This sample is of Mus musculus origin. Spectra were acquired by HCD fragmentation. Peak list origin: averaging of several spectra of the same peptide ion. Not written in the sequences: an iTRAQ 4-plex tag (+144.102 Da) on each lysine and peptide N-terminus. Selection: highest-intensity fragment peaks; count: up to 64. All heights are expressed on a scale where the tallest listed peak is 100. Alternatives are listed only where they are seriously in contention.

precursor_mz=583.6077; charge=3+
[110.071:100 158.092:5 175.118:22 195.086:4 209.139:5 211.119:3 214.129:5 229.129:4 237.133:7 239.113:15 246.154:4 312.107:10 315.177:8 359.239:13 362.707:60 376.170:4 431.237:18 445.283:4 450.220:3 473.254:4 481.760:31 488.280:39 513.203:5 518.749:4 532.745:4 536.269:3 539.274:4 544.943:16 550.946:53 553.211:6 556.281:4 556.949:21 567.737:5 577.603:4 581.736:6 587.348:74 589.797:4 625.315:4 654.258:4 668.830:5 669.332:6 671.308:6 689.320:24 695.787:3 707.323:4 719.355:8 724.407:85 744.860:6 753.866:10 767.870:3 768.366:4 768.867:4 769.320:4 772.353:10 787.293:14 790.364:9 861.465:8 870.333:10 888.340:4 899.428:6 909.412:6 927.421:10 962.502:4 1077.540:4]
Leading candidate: S(+79.97)TSATDTHHVELAR [98%]
Modified residues: phosphorylation on S1
Chemical formula: C66[13C]3H114N22[15N]O28P
Calculated mass: 1747.8012 Da
Intensity explained: 84%
Cleavages seen: 13 of 13
Source protein: Branched-chain alpha-ketoacid dehydrogenase kinase (Bckdk, O55028)
Position in protein: 31-44
Assignments:
110.071: Imm-H
724.407: y6
587.348: y5
362.707: y6^2
550.946: parent-H3PO4^3
488.280: y4
481.760: y8^2
689.320: b6-H3PO4
175.118: y1
431.237: y7^2
239.113: internal TH
787.293: b6
359.239: y3
927.421: b8-H3PO4
870.333: b7-H2O
312.107: b1
790.364: b7-H3PO4
861.465: y7
719.355: y13^2
315.177: b2-H3PO4
237.133: internal HV
581.736: b9^2
553.211: b4-H2O
669.332: y12^2+i
513.203: b8^2
668.830: y12^2
209.139: internal HV-CO
158.092: y1-NH3
532.745: b9-H3PO4^2
577.603: parent-H2O^3
1077.540: y9
888.340: b7
376.170: internal THH
229.129: y2-NH3
589.797: y10^2
625.315: y11^2
654.258: b5-H2O
246.154: y2
539.274: y9^2
695.787: b11^2
211.119: internal TH-CO